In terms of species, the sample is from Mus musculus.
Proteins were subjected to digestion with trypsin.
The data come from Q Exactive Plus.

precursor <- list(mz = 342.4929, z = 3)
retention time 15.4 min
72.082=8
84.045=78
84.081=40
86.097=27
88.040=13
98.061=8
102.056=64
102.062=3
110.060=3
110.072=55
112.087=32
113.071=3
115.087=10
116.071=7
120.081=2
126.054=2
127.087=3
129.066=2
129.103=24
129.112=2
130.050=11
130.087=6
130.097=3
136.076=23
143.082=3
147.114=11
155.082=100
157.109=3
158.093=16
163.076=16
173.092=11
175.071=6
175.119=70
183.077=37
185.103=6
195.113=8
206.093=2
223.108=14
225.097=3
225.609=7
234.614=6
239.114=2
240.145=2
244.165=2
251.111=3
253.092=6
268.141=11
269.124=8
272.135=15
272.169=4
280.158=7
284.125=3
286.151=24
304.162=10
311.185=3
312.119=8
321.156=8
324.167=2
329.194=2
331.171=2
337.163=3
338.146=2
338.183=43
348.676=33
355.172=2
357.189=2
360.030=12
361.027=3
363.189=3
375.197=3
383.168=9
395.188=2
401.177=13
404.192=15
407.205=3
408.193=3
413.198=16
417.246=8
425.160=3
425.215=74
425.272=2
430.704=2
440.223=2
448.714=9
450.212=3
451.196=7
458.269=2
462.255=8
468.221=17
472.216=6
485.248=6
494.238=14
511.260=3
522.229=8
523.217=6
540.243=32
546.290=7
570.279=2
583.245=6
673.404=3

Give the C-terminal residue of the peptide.
R, that is, arginine.

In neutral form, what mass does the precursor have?
1024.457 Da; that is (m/z − 1.00728) times 3.

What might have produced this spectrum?
EAERN[+0.9840]SYR (very high, 99%)

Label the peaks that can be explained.
- Imm-E-H2O, 84.045
- a1, 102.056
- Imm-R-NH3, 112.087
- Imm-R, 129.112
- Imm-Y, 136.076
- y1-H2O, 157.109
- y1-NH3, 158.093
- a2, 173.092
- y1, 175.119
- b2-H2O, 183.077
- b4-H2O++, 234.614
- int(ER-H2O), 268.141
- int(RN[+0.9840]), 272.135
- int(ER), 286.151
- b3-H2O, 312.119
- y2-NH3, 321.156
- y2, 338.183
- y5++, 348.676
- int(AER), 357.189
- int(ERN[+0.9840]-H2O), 383.168
- int(ERN[+0.9840]), 401.177
- y6-H2O++, 404.192
- y3-H2O, 407.205
- y3-NH3, 408.193
- y6++, 413.198
- y3, 425.215
- y7++, 448.714
- b4-H2O, 468.221
- int(AERN[+0.9840]), 472.216
- y4-H2O, 522.229
- y4-NH3, 523.217
- y4, 540.243
- b5-H2O, 583.245